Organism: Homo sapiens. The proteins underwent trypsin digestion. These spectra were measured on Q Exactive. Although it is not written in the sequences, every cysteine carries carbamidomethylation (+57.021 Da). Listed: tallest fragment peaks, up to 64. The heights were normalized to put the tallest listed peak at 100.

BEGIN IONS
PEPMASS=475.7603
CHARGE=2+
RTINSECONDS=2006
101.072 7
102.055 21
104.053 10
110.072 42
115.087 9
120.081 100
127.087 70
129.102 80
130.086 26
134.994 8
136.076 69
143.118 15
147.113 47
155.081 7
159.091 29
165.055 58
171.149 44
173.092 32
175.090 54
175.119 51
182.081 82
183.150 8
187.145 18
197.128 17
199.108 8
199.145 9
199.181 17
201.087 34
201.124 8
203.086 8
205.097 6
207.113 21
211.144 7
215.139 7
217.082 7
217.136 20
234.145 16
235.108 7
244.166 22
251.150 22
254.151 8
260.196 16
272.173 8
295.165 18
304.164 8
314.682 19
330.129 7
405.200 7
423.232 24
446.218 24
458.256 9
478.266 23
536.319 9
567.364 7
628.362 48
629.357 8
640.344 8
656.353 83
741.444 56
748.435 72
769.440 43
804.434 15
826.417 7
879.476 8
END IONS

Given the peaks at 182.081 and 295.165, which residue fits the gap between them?
Observed 113.084, residue mass 113.084, matched to leucine or isoleucine (L/I).

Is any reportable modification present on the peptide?
No reportable modification.

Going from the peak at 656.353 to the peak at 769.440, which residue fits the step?
They sit 113.087 apart, and that matches leucine or isoleucine (L/I) (residue mass 113.084).

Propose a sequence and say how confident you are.
  AMSRPILY	0.98

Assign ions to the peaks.
656.353 b6, 182.081 y1, 748.435 y6, 136.076 imm Y, 741.444 a7, 175.090 a2, 628.362 a6, 769.440 b7, 446.218 b4, 295.165 y2, 104.053 imm M, 203.086 b2, 879.476 y7

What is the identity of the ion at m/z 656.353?
Assignment for m/z 656.353: b6, i.e. the first 6 residues (AMSRPI), charge 1+.

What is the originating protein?
Cytoplasmic dynein 1 heavy chain 1 (DYNC1H1, Q14204), residues 2866 to 2873.

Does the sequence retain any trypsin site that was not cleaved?
No, none.

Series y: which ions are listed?
y1, y2, y6 and y7.